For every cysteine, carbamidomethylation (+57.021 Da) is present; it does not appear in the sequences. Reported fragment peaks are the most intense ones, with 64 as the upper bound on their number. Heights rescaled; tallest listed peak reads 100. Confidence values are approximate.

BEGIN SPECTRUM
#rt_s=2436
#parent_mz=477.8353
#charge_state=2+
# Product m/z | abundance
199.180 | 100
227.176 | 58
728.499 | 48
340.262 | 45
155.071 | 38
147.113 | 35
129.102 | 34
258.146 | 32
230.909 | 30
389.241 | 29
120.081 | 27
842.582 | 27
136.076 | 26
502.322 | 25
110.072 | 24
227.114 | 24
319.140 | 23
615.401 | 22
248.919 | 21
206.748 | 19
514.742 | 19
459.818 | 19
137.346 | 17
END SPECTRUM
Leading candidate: ILLLLLEK
How sure: weak
Alternative assignments: ILLIIIEK, weak
Neutral mass: 953.656 Da
Peak assignments, taking the likeliest candidate: 147.11 -> y1 | 389.24 -> y3 | 502.32 -> y4 | 615.40 -> y5 | 728.50 -> y6 | 227.18 -> b2 | 340.26 -> b3 | 129.10 -> y1-18 | 258.15 -> y2-18 | 199.18 -> a2

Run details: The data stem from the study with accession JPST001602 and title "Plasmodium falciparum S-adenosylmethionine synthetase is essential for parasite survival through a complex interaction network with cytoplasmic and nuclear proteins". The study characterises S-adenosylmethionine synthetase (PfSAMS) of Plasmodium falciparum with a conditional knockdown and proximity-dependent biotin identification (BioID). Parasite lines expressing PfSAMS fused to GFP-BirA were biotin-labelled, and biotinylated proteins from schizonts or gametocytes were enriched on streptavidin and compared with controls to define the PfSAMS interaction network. Proteolytic enzyme: trypsin. Ions fragmented via HCD.